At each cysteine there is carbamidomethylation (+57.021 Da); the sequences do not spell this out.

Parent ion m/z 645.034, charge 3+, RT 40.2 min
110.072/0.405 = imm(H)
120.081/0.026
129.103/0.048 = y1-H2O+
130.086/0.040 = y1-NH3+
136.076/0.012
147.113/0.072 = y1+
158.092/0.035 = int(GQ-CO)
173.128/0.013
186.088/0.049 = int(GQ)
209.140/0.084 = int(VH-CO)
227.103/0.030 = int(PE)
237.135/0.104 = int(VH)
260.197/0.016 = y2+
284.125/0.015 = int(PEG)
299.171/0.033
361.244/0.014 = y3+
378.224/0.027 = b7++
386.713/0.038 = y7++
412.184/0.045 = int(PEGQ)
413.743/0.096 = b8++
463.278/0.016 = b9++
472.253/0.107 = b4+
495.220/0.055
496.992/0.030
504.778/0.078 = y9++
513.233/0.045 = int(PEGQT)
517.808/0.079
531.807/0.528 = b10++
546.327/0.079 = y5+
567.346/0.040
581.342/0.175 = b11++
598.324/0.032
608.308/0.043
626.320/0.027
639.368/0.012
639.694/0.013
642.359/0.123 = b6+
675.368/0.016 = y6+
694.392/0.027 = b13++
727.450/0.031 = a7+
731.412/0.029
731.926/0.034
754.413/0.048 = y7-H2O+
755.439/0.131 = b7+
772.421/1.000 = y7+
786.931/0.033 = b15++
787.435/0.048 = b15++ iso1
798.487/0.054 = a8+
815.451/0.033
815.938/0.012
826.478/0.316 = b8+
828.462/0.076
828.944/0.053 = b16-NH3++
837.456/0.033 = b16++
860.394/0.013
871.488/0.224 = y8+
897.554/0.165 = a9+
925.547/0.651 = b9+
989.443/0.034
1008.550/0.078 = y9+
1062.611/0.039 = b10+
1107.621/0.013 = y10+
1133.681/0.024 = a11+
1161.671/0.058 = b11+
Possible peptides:
  RISDLGLAVHVPEGQTIK, probability 0.99
Modified residues: none
Molecular formula: C85H145N25O26
Protein match: G protein-coupled receptor kinase 6 (GRK6, P43250)
Residues: 326-343
Species: Homo sapiens
Order not shown by the fragments: R1-D4, L5-G6, G14-Q15

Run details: organism=Homo sapiens. Fragmentation type: HCD.